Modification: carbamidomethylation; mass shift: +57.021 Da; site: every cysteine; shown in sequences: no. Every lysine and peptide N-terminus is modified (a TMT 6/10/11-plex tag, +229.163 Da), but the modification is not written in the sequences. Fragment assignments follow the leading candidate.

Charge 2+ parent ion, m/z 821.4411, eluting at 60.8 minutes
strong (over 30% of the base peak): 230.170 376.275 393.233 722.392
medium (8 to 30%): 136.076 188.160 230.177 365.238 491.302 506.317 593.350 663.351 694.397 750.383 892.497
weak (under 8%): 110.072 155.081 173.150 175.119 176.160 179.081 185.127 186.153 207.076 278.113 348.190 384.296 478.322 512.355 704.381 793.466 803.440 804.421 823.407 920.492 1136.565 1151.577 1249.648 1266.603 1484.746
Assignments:
376.275	y1
491.302	y2
663.351	y4
750.383	y5
920.492	y7
1136.565	y9
1249.648	y10
393.233	b1
506.317	b2
593.350	b3
722.392	b4
892.497	b6
1151.577	b9
1266.603	b10
704.381	b4-H2O
365.238	a1
478.322	a2
694.397	a4
136.076	imm(Y)
230.170	whole tag
Best hit: YLSEVASGDN(+0.98)K
Probability correct: 99%
Could also be: none
Modifications: deamidation on N10
Monoisotopic mass: 1640.8663 Da
Share of listed intensity explained: 77%
Backbone bonds with an ion: 8 of 10
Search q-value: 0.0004
Protein match: 14-3-3 protein beta/alpha (YWHAB, P31946)
Order not fixed by the main ion series: V5-A6, G8-D9

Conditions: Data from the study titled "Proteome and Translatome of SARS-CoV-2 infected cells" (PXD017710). The sample material stems from Homo sapiens. The proteins had been digested by trypsin. Data were collected with HCD fragmentation on Q Exactive HF.